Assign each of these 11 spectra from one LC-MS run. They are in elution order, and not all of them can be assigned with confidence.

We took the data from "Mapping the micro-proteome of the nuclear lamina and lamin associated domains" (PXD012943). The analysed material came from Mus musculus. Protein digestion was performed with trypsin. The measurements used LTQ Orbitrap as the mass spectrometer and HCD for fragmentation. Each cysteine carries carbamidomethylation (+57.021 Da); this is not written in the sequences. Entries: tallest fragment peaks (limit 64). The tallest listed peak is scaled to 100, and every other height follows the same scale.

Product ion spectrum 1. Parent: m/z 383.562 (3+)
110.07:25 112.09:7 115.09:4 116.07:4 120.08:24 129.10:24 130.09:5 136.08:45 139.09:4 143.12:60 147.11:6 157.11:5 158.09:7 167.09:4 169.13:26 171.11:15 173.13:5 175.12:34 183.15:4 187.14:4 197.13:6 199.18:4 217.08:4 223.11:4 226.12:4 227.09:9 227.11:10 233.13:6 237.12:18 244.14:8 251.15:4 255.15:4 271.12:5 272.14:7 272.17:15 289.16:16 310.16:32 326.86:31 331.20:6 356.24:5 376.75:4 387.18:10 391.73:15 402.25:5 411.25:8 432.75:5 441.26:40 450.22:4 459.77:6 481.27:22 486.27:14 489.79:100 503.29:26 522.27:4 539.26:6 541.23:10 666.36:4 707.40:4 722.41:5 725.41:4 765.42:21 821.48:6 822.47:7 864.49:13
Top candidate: AVPVK[Biotin]RPR - strong
Explained intensity: 51%; Order taken from the database: A1-V2, K5-R6
Identified fragments: 112.09 [imm. R-NH3] | 143.12 [a2] | 157.11 [y1-H2O] | 158.09 [y1-NH3] | 169.13 [int(VP-CO)] | 171.11 [b2] | 175.12 [y1] | 197.13 [int(VP)] | 255.15 [y2-NH3] | 272.17 [y2] | 326.86 [y6+++] | 391.73 [y4++] | 411.25 [y3-NH3] | 432.75 [y5-NH3++] | 441.26 [y5++] | 481.27 [y6-NH3++] | 489.79 [y6++] | 707.40 [int(PVK[Biotin]R)] | 765.42 [y4-NH3] | 864.49 [y5-NH3]

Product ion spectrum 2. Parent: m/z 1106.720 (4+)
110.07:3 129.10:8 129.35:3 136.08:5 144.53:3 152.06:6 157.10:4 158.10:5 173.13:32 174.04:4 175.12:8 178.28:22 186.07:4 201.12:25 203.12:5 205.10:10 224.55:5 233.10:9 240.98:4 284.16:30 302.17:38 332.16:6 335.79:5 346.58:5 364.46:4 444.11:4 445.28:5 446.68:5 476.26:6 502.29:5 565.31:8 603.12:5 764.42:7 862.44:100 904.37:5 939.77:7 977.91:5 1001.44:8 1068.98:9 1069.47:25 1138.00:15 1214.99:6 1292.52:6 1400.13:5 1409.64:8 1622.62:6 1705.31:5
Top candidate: SLTMVEDNEDDDEDGEELLHHHRGSHCSGSGDPAEYNLR via the M+1 peak - weak
Identified fragments: 110.07 [imm. H] | 136.08 [imm. Y] | 173.13 [a2] | 175.12 [y1] | 201.12 [b2] | 205.10 [int(TM-CO)] | 233.10 [int(TM)] | 284.16 [b3-H2O] | 302.17 [b3] | 332.16 [int(TMV)] | 565.31 [y4] | 862.44 [y7] | 1068.98 [y19++] | 1069.47 [y19++ iso1]

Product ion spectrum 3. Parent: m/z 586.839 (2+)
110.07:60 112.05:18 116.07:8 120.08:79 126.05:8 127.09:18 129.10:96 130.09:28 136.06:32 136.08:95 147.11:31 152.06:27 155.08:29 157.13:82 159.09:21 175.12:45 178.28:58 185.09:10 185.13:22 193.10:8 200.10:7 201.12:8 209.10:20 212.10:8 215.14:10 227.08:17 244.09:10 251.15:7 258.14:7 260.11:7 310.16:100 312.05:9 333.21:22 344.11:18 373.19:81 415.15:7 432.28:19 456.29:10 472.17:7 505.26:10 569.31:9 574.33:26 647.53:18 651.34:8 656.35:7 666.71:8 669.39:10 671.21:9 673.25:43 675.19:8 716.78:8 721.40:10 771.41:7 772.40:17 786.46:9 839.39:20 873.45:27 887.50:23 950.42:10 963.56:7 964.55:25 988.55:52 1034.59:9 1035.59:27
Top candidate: AITTK[Biotin]VSVK - strong
Explained intensity: 25%; Order taken from the database: A1-I2, S7-V8
Identified fragments: 129.10 [y1-H2O] | 130.09 [y1-NH3] | 147.11 [y1] | 157.13 [a2] | 185.13 [b2] | 333.21 [y3] | 432.28 [y4] | 786.46 [y5] | 887.50 [y6] | 988.55 [y7]

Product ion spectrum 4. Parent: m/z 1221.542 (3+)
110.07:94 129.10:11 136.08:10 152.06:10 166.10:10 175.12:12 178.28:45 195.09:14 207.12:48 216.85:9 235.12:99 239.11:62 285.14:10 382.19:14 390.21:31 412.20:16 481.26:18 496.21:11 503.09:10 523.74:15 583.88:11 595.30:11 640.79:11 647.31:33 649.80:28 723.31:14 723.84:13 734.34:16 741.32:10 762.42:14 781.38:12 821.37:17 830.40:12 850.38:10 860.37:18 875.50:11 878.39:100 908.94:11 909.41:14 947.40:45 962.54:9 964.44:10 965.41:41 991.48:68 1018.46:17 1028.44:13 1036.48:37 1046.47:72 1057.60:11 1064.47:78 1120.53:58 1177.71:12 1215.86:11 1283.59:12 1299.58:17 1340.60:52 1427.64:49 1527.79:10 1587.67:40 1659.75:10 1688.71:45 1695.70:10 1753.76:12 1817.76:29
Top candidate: HTQESGTHSVPHFVNWETCSGYELGSSGAEQSR via the M+1 peak - very strong
Explained intensity: 80%; Order taken from the database: H1-T2, Q3-E4, S5-T7, H8-S9, P11-H12, F13-W16, G28-E30, Q31-S32
Identified fragments: 110.07 [imm. H] | 136.08 [imm. Y] | 175.12 [y1] | 207.12 [int(PH-CO)] | 235.12 [int(PH)] | 239.11 [b2] | 285.14 [int(HF)] | 382.19 [int(PHF)] | 390.21 [y3] | 481.26 [int(VPHF)] | 496.21 [b4] | 523.74 [b10-H2O++] | 595.30 [int(PHFVN)] | 640.79 [b12-H2O++] | 647.31 [y6] | 649.80 [b12++] | 723.31 [b7-H2O] | 734.34 [y7] | 741.32 [b7] | 781.38 [int(PHFVNW)] | 821.37 [y8] | 860.37 [b8-H2O] | 878.39 [y9] | 947.40 [b9-H2O] | 965.41 [b9] | 991.48 [y10] | 1036.48 [a10] | 1046.47 [b10-H2O] | 1064.47 [b10] | 1120.53 [y11] | 1283.59 [y12] | 1299.58 [y23++] | 1340.60 [y13] | 1427.64 [y14] | 1587.67 [y15] | 1688.71 [y16] | 1753.76 [y32-H2O++] | 1817.76 [y17]

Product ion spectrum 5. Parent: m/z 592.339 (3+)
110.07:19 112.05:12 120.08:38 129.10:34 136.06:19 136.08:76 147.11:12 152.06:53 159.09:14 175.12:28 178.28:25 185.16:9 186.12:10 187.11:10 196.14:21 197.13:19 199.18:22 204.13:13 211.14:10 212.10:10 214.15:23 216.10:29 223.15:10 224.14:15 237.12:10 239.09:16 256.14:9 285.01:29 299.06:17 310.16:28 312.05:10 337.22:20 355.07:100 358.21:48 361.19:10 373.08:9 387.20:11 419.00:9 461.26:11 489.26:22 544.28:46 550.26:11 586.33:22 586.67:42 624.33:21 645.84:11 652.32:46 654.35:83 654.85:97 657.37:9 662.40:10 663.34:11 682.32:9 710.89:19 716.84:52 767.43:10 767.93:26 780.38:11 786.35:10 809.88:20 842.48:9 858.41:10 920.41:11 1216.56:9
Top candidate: QLLLPK[Biotin]RGPSTPGGK - very weak
Identified fragments: 129.10 [y1-H2O] | 147.11 [y1] | 186.12 [y2-H2O] | 187.11 [y2-NH3] | 204.13 [y2] | 212.10 [int(PGG)] | 214.15 [a2] | 224.14 [b2-H2O] | 337.22 [b3-H2O] | 358.21 [y4] | 586.33 [parent-H2O+++] | 586.67 [parent-H2O+++ iso1] | 645.84 [y11-NH3++] | 654.35 [y11++] | 654.85 [y11++ iso1] | 710.89 [y12++] | 767.43 [y13++]

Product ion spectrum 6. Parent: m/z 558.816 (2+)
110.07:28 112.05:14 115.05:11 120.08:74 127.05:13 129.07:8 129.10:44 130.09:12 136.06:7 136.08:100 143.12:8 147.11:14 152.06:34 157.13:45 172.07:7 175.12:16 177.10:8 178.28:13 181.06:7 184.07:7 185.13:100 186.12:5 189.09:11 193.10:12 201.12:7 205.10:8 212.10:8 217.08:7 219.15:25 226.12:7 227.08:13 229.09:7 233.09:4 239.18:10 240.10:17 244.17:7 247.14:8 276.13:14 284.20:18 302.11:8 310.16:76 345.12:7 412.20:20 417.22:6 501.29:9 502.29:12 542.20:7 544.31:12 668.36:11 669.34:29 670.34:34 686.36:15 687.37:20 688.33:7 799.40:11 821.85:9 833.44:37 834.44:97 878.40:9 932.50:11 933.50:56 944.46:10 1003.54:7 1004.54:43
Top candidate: IAVFQGK[Biotin]K - strong
Explained intensity: 33%; Order taken from the database: Q5-G6
Identified fragments: 120.08 [imm. F] | 129.10 [y1-H2O] | 130.09 [y1-NH3] | 147.11 [y1] | 157.13 [a2] | 185.13 [b2] | 284.20 [b3] | 417.22 [y5++] | 501.29 [y2] | 668.36 [y4-H2O] | 669.34 [y4-NH3] | 686.36 [y4] | 833.44 [y5] | 932.50 [y6] | 1003.54 [y7]

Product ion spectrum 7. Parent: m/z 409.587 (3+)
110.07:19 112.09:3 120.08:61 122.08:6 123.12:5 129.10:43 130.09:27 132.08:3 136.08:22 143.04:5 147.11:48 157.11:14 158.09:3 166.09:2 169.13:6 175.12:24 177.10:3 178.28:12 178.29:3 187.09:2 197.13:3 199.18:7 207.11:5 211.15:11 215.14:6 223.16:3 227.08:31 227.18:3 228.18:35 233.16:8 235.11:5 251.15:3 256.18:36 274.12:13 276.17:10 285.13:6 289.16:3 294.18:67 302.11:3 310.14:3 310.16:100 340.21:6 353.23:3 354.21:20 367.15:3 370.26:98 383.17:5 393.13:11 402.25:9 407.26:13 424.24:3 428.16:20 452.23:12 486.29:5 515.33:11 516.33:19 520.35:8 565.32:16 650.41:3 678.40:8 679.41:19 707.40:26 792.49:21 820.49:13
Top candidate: RVPK[Biotin]LIFK - strong
Explained intensity: 47%; Order taken from the database: R1-V2
Identified fragments: 112.09 [imm. R-NH3] | 120.08 [b2-NH3++] | 129.10 [y1-H2O] | 130.09 [y1-NH3] | 147.11 [y1] | 228.18 [a2] | 256.18 [b2] | 276.17 [y2-H2O] | 294.18 [y2] | 353.23 [b3] | 354.21 [b4++] | 407.26 [y3] | 486.29 [y6++] | 520.35 [y4] | 565.32 [int(PK[Biotin]L)] | 678.40 [int(PK[Biotin]LI)] | 679.41 [a4] | 707.40 [b4] | 792.49 [a5] | 820.49 [b5]

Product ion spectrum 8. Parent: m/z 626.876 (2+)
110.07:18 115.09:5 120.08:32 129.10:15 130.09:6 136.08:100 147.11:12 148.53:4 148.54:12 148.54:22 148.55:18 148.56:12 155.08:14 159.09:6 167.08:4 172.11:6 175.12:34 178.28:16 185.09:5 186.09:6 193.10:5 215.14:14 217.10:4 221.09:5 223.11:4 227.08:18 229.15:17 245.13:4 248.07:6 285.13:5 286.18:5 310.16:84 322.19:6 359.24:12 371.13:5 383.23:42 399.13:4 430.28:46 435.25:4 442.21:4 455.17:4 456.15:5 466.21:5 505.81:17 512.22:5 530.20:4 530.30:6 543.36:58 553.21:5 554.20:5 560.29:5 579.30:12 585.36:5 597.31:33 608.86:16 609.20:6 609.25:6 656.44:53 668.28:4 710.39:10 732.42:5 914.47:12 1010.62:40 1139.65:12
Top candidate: LEK[Biotin]IIAAIR - strong
Explained intensity: 35%; Order taken from the database: A7-I8
Identified fragments: 175.12 [y1] | 215.14 [a2] | 359.24 [y3] | 430.28 [y4] | 505.81 [y7++] | 543.36 [y5] | 579.30 [b3-H2O] | 597.31 [b3] | 656.44 [y6] | 710.39 [b4] | 1010.62 [y7] | 1139.65 [y8]

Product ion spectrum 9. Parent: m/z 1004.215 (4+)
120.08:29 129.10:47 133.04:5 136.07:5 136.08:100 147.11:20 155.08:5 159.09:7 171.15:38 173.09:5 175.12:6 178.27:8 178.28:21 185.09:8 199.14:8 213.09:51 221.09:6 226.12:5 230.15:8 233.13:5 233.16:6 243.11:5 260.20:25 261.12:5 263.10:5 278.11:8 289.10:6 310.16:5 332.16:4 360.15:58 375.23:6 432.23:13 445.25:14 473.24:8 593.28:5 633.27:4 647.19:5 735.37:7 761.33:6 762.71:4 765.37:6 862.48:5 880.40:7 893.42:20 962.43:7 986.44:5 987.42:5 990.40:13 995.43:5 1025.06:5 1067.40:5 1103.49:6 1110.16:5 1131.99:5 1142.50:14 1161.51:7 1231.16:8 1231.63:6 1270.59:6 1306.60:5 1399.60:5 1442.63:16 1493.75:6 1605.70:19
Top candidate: VVPDFICQGGDITKYN[Deamidated]GTGGQSIYGDKFDDENFDLK - strong
Explained intensity: 68%; Order taken from the database: P3-T13, K14-N16, G17-I23, G25-D26, E31-F33
Identified fragments: 120.08 [imm. F] | 129.10 [y1-H2O] | 133.04 [imm. C(cam)] | 136.08 [imm. Y] | 147.11 [y1] | 171.15 [a2] | 185.09 [int(PD-CO)] | 199.14 [b2] | 213.09 [int(PD)] | 221.09 [int(YG)] | 230.15 [int(TK)] | 243.11 [int(QGG)] | 260.20 [y2] | 263.10 [int(DF)] | 289.10 [int(CQ)] | 310.16 [y5-NH3++] | 360.15 [int(PDF)] | 375.23 [y3] | 473.24 [int(PDFI)] | 633.27 [int(PDFIC)] | 761.33 [int(PDFICQ)] | 765.37 [y6] | 880.40 [y7] | 995.43 [y8] | 1103.49 [y20++] | 1142.50 [y9] | 1270.59 [y10] | 1306.60 [y23++] | 1442.63 [y12] | 1605.70 [y13]

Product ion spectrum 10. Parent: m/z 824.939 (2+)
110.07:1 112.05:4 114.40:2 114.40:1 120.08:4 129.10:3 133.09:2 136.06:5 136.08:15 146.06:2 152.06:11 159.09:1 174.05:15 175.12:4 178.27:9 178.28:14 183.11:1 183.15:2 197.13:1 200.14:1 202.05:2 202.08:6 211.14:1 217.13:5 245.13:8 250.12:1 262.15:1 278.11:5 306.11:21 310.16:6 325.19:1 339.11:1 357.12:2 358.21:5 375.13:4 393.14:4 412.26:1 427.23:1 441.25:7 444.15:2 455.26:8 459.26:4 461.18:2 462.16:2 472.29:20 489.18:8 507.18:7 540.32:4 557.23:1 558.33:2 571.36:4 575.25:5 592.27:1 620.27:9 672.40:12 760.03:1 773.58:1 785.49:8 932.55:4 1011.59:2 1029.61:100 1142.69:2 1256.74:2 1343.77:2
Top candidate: SW[Dioxidation]SNIPFITVPLSR - strong
Explained intensity: 68%; Order taken from the database: S1-W2, P11-L12
Identified fragments: 120.08 [imm. F] | 159.09 [imm. W] | 175.12 [y1] | 183.15 [int(IP-CO)] | 197.13 [int(VP)] | 202.08 [int(SN)] | 211.14 [int(IP)] | 217.13 [int(PF-CO)] | 245.13 [int(PF)] | 262.15 [y2] | 278.11 [a2] | 306.11 [b2] | 325.19 [int(NIP)] | 358.21 [y3-NH3] | 375.13 [b3-H2O] | 393.14 [b3] | 455.26 [y4-NH3] | 459.26 [int(PFIT)] | 472.29 [y4] | 489.18 [b4-H2O] | 507.18 [b4] | 558.33 [int(PFITV)] | 571.36 [y5] | 592.27 [a5] | 620.27 [b5] | 672.40 [y6] | 785.49 [y7] | 932.55 [y8] | 1011.59 [y9-H2O] | 1029.61 [y9] | 1142.69 [y10] | 1256.74 [y11] | 1343.77 [y12]

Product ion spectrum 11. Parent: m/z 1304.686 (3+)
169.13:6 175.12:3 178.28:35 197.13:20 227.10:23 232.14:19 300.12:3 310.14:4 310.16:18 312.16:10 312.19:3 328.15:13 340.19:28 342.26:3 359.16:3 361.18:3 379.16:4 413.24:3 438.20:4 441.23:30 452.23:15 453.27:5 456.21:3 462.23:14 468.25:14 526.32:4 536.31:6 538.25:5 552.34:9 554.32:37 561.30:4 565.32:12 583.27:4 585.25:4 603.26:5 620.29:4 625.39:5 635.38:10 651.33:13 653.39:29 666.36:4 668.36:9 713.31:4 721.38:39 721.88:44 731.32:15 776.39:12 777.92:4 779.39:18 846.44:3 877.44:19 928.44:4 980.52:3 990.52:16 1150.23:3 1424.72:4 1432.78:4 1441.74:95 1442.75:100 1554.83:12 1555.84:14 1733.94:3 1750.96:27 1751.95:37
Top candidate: TPELIVPVDPELQPSTSTEQPVIPK[Biotin]LTSQVTEGR - weak
Identified fragments: 169.13 [int(VP-CO)] | 175.12 [y1] | 197.13 [int(VP)] | 227.10 [int(PE)] | 232.14 [y2] | 310.14 [b3-H2O] | 312.16 [int(PVD)] | 328.15 [b3] | 340.19 [int(PEL)] | 359.16 [int(TEQ)] | 361.18 [y3] | 413.24 [a4] | 441.23 [b4] | 452.23 [int(PK[Biotin])] | 453.27 [int(PELI)] | 456.21 [int(TEQP)] | 462.23 [y4] | 468.25 [int(PELQ)] | 526.32 [a5] | 536.31 [b5-H2O] | 538.25 [int(PVDPE)] | 552.34 [int(PELIV)] | 554.32 [b5] | 561.30 [y5] | 565.32 [int(IPK[Biotin])] | 603.26 [int(PSTSTE)] | 625.39 [a6] | 635.38 [b6-H2O] | 651.33 [int(PVDPEL)] | 653.39 [b6] | 721.38 [y11++] | 721.88 [y11++ iso1] | 776.39 [y7] | 777.92 [y12++] | 877.44 [y8] | 990.52 [y9] | 1424.72 [y11-NH3] | 1441.74 [y11] | 1442.75 [y11 iso1] | 1554.83 [y12] | 1555.84 [y12 iso1] | 1733.94 [y14-NH3] | 1750.96 [y14] | 1751.95 [y14 iso1]